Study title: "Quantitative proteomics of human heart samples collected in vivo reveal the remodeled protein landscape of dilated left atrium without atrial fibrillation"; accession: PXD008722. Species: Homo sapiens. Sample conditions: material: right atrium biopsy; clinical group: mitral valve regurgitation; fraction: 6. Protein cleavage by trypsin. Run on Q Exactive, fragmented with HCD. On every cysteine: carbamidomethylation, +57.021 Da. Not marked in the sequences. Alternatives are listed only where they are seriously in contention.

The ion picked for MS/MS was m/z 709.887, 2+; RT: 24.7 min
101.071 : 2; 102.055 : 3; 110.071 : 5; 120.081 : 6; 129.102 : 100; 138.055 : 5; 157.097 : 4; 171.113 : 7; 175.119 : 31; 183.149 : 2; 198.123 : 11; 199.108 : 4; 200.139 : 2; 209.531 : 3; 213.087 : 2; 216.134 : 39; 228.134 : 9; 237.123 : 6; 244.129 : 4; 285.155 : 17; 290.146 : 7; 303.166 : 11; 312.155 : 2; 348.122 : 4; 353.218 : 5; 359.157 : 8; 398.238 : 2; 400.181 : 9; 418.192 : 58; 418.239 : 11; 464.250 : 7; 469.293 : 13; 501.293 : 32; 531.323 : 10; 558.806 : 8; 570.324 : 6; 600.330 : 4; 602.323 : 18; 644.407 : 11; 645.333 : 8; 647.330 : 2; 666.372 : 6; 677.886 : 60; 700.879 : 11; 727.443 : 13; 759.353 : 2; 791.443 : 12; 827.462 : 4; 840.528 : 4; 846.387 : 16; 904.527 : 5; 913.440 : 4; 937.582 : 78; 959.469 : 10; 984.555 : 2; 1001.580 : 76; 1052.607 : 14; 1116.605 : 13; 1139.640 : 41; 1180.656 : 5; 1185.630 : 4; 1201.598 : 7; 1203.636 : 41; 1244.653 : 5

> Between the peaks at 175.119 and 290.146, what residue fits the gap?
Delta = 115.027; match: aspartate (D) (residue mass 115.027).

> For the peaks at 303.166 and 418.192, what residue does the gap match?
The match is aspartate (D): gap 115.026, residue mass 115.027.

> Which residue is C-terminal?
R, that is, arginine.

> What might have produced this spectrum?
SKSDPIM[Oxidation]LLKDR
Probability: 0.99

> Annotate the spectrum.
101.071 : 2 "unknown"; 102.055 : 3 "unknown"; 110.071 : 5 "unknown"; 120.081 : 6 "unknown"; 129.102 : 100 "unknown"; 138.055 : 5 "unknown"; 157.097 : 4 "unknown"; 171.113 : 7 "unknown"; 175.119 : 31 "y1"; 183.149 : 2 "unknown"; 198.123 : 11 "b2-H2O"; 199.108 : 4 "b2-NH3"; 200.139 : 2 "unknown"; 209.531 : 3 "unknown"; 213.087 : 2 "int. DP"; 216.134 : 39 "b2"; 228.134 : 9 "unknown"; 237.123 : 6 "unknown"; 244.129 : 4 "int. KD"; 285.155 : 17 "b3-H2O"; 290.146 : 7 "y2"; 303.166 : 11 "b3"; 312.155 : 2 "unknown"; 348.122 : 4 "unknown"; 353.218 : 5 "unknown"; 359.157 : 8 "unknown"; 398.238 : 2 "unknown"; 400.181 : 9 "b4-H2O"; 418.192 : 58 "b4"; 418.239 : 11 "y3"; 464.250 : 7 "unknown"; 469.293 : 13 "y8-CH4SO²⁺"; 501.293 : 32 "y8²⁺"; 531.323 : 10 "y4"; 558.806 : 8 "y9²⁺"; 570.324 : 6 "y10-CH4SO²⁺"; 600.330 : 4 "unknown"; 602.323 : 18 "y10²⁺"; 644.407 : 11 "y5"; 645.333 : 8 "unknown"; 647.330 : 2 "unknown"; 666.372 : 6 "y11²⁺"; 677.886 : 60 "precursor-CH4SO²⁺"; 700.879 : 11 "precursor-H2O²⁺"; 727.443 : 13 "y6-CH4SO"; 759.353 : 2 "unknown"; 791.443 : 12 "y6"; 827.462 : 4 "unknown"; 840.528 : 4 "y7-CH4SO"; 846.387 : 16 "unknown"; 904.527 : 5 "y7"; 913.440 : 4 "unknown"; 937.582 : 78 "y8-CH4SO"; 959.469 : 10 "unknown"; 984.555 : 2 "y8-NH3"; 1001.580 : 76 "y8"; 1052.607 : 14 "y9-CH4SO"; 1116.605 : 13 "y9"; 1139.640 : 41 "y10-CH4SO"; 1180.656 : 5 "b11-CH4SO"; 1185.630 : 4 "y10-H2O"; 1201.598 : 7 "unknown"; 1203.636 : 41 "y10"; 1244.653 : 5 "b11"
Likely co-fragmented peptide: AM[Oxidation]ELLSACQGPAR (2+), giving b3 = 348.122; y7 = 759.353; y8 = 846.387; y9 = 959.469; y11 = 1201.598